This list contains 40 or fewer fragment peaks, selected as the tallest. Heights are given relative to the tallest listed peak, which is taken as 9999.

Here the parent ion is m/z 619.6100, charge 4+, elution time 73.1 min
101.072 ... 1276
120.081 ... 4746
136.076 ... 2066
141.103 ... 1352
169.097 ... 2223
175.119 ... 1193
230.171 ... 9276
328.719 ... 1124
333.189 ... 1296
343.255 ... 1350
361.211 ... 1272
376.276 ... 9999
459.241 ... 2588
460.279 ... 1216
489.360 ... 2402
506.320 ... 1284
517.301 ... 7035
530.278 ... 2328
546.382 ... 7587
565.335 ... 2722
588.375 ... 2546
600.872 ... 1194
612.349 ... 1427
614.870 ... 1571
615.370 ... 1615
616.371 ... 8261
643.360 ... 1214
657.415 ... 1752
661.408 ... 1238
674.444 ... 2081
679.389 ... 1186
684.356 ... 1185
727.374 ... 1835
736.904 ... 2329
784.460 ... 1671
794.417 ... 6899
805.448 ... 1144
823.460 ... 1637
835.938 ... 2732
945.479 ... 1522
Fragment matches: 376.276 (y_1), 489.360 (y_2), 546.382 (y_3), 674.444 (y_4), 459.241 (b_2), 530.278 (b_3), 643.360 (b_4), 565.335 (b_6^2), 614.870 (b_7^2), 679.389 (b_8^2), 736.904 (b_9^2), 794.417 (b_10^2), 657.415 (y_4-NH3), 835.938 (b_11-H2O^2), 615.370 (a_4), 101.072 (imm(Q)), 230.171 (intact tag)
Top hit: [TMT6plex]-NDALEK[TMT6plex]VEDDTLQGLK[TMT6plex], high
Elemental formula: C99[13C]12H186N23[15N]3O36; Precursor error: +11.0 ppm; Share of listed intensity explained: 54%; Bonds covered: 12 of 15; Species: Mus musculus; Observed mass: 2474.411 Da

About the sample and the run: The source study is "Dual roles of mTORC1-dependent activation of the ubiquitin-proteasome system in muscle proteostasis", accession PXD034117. The biological source of the sample is Mus musculus. Sample details: material: skeletal muscle. Enzymatic digestion was performed using trypsin. The mass spectrometer used for acquisition was Q Exactive HF.